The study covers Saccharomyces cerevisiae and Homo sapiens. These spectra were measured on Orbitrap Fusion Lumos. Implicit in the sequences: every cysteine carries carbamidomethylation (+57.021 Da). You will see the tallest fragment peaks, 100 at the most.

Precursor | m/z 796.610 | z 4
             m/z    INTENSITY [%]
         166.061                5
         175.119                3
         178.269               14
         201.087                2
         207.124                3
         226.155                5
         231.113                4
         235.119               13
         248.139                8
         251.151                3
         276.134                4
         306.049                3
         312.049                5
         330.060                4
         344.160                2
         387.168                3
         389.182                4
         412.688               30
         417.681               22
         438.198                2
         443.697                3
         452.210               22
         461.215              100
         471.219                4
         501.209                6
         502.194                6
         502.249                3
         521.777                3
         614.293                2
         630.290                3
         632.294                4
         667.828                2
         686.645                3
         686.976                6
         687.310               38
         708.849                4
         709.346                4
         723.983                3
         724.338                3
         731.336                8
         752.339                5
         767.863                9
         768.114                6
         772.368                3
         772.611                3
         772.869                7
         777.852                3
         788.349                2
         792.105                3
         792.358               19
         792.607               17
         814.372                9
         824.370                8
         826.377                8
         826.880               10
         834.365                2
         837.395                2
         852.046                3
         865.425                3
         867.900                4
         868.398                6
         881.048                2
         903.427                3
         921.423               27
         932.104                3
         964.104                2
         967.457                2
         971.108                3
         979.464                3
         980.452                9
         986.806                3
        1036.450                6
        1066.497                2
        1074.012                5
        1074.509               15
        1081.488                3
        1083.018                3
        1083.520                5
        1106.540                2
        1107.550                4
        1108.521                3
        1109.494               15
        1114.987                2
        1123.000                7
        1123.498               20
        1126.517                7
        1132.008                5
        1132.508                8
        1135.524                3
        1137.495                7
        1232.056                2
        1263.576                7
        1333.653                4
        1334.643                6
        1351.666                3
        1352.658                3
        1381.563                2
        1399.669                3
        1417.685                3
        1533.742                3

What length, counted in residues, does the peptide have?
26 residues long.

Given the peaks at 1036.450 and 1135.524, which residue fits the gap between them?
They sit 99.074 apart, and that matches valine (V) (residue mass 99.068).

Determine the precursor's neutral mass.
3182.411 Da, obtained as 4 × (m/z − 1.00728).

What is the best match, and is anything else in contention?
#1 QFQDIHIDEPKT(ph)PYQGAVDPHGEYYR - 99%

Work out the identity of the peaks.
175.119 (y1), 630.290 (y4), 687.310 (y5), 344.160 (y5^2), 824.370 (y6), 412.688 (y6^2), 921.423 (y7), 461.215 (y7^2), 1036.450 (y8), 1135.524 (y9), 1263.576 (y11), 777.852 (y13^2), 826.377 (y14^2), 686.645 (y17^3), 276.134 (b2), 1126.517 (b9), 1351.666 (b11), 1132.008 (b19^2), 852.046 (b22^3), 452.210 (y7-18^2), 867.900 (y15-98^2), 387.168 (b3-17), 501.209 (b4-18), 502.194 (b4-17), 614.293 (b5-18), 752.339 (b6-17), 865.425 (b7-17), 979.464 (b8-18), 980.452 (b8-17), 1109.494 (b9-17), 1333.653 (b11-18), 1334.643 (b11-17), 667.828 (b11-17^2), 1083.018 (b19-98^2), 1123.000 (b19-18^2), 1123.498 (b19-17^2), 248.139 (a2), 792.105 (p-18^4), 792.358 (p-17^4), 207.124 (int PH-28), 226.155 (int PK), 235.119 (int PH), 251.151 (int IH), 389.182 (int PYQ), 686.976 (y17^3 iso1), 792.607 (p-17^4 iso1), 826.880 (y14^2 iso1), 868.398 (y15-98^2 iso1), 1083.520 (b19-98^2 iso1), 1132.508 (b19^2 iso1), 1352.658 (b11 iso1)